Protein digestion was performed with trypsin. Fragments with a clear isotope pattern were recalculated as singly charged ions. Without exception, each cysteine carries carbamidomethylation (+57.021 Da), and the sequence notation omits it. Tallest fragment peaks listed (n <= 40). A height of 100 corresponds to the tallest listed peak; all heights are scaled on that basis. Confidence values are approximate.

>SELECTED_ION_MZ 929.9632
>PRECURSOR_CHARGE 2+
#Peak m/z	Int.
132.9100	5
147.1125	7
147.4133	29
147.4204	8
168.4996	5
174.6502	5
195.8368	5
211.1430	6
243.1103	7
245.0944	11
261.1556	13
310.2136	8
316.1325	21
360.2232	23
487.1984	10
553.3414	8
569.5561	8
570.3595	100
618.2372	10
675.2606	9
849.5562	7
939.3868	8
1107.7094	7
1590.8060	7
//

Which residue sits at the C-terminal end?
That is lysine (K).

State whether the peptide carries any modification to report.
Yes - acetylation on the N-terminus.

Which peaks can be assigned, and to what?
570.3595 = y5 | 360.2232 = y3 | 316.1325 = b3 | 261.1556 = y2 | 245.0944 = b2 | 487.1984 = b5 | 618.2372 = b6 | 675.2606 = b7 | 553.3414 = y5-17 | 310.2136 = internal PIV | 243.1103 = internal AGN | 147.1125 = y1 | 211.1430 = internal IP

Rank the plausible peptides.
(+42.01)-AMAGNMGMEQLIPIVNK, 0.99

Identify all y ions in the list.
y1, y2, y3 and y5.